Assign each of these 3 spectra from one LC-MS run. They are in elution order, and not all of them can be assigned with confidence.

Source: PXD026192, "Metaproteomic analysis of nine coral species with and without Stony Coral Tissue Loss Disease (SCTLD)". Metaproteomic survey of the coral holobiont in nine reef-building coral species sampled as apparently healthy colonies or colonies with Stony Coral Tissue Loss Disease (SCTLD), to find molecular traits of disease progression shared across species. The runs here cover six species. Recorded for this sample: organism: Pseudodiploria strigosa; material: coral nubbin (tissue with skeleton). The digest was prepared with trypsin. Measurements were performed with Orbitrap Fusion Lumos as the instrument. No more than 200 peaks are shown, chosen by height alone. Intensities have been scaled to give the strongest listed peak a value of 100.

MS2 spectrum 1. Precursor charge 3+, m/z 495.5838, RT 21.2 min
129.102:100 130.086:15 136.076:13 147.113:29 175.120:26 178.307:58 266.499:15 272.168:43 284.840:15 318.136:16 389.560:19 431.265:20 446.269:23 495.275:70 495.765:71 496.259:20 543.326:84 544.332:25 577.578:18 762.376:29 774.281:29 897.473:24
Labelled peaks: no assignments
Best hit: no reliable match

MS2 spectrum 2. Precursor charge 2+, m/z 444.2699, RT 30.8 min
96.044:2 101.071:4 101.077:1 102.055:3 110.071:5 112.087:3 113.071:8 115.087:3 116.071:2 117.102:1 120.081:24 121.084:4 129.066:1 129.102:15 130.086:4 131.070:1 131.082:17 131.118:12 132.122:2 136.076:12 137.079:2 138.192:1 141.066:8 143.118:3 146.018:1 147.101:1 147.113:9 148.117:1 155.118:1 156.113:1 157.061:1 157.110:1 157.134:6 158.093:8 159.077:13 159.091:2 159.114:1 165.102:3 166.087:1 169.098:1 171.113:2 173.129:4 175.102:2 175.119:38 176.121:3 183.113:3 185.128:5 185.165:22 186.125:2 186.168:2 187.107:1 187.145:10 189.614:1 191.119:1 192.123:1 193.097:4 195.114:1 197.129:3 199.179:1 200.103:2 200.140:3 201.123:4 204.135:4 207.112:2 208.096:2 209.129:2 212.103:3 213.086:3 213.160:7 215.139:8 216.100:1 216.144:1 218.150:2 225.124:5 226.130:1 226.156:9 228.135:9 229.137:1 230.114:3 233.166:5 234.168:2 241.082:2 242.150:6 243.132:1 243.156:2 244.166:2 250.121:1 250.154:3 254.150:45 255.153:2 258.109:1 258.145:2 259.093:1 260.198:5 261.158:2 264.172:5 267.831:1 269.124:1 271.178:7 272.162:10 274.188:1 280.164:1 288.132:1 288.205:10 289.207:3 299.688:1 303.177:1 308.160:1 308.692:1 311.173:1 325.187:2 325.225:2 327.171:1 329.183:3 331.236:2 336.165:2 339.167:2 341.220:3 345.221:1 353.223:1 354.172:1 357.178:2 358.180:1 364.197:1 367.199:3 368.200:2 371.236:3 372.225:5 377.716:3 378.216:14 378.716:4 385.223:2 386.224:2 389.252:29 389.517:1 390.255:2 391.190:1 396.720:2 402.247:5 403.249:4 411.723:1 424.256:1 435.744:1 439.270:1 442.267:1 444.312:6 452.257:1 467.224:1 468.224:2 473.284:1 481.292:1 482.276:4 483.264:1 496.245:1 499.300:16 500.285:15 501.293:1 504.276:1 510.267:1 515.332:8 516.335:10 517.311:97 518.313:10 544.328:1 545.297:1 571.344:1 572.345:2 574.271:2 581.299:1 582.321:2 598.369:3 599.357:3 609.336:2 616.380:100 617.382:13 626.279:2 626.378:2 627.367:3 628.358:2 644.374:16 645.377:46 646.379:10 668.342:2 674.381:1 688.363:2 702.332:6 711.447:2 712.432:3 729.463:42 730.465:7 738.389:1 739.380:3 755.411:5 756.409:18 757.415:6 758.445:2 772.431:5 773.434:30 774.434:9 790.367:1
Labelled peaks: 175.119: y1; 288.205: y2; 389.252: y3; 517.311: y4; 616.380: y5; 308.692: y5^2; 729.463: y6; 159.077: b2; 272.162: b3; 157.110: y1-H2O; 158.093: y1-NH3; 271.178: y2-NH3; 372.225: y3-NH3; 499.300: y4-H2O; 500.285: y4-NH3; 250.154: y4-H2O^2; 598.369: y5-H2O; 599.357: y5-NH3; 299.688: y5-H2O^2; 711.447: y6-H2O; 712.432: y6-NH3; 141.066: b2-H2O; 254.150: b3-H2O; 353.223: b4-H2O; 582.321: b6-H2O; 131.082: a2; 244.166: a3; 185.165: internal LV-CO; 187.145: internal TL-CO; 197.129: internal TL-H2O; 200.140: internal VQ-CO; 212.103: internal QT-H2O; 213.160: internal LV; 215.139: internal TL; 228.135: internal VQ; 230.114: internal QT; 311.173: internal VQT-H2O; 329.183: internal VQT; 341.220: internal LVQ; 442.267: internal TLVQ; 101.071: imm Q; 112.087: imm R-NH3; 176.121: y1 isotope; 186.168: internal LV-CO isotope; 216.144: internal TL isotope; 229.137: internal VQ isotope; 255.153: b3-H2O isotope; 289.207: y2 isotope; 390.255: y3 isotope; 501.293: y4-NH3 isotope; 518.313: y4 isotope; 617.382: y5 isotope; 730.465: y6 isotope
Best hit: GTLVQTLR (0.95)

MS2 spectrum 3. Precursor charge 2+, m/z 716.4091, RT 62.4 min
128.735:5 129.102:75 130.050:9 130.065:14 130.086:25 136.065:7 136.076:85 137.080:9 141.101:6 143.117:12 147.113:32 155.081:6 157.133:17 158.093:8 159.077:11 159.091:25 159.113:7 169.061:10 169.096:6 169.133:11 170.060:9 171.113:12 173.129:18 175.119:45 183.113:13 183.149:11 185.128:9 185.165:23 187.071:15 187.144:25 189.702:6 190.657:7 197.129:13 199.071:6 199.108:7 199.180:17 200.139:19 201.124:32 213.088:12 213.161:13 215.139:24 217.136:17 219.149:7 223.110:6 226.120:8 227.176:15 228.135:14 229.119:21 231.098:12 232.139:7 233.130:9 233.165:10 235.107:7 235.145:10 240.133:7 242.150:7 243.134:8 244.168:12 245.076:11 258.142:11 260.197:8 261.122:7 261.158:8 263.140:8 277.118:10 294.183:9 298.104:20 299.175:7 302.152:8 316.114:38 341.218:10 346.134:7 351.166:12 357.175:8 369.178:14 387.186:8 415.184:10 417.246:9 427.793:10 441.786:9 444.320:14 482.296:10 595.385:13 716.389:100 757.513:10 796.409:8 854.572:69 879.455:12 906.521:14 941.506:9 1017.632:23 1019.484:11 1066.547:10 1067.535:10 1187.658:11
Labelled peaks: 147.113: y1; 260.197: y2; 444.320: y4; 757.513: y7; 854.572: y8; 427.793: y8^2; 1017.632: y9; 187.071: b2; 415.184: b4; 129.102: y1-H2O; 130.086: y1-NH3; 169.061: b2-H2O; 159.077: a2; 387.186: a4; 482.296: internal PTLVA; 595.385: internal PTLVAL; 136.076: imm Y; 137.080: imm Y isotope
Best hit: EGDIYPTLVALLK (0.90)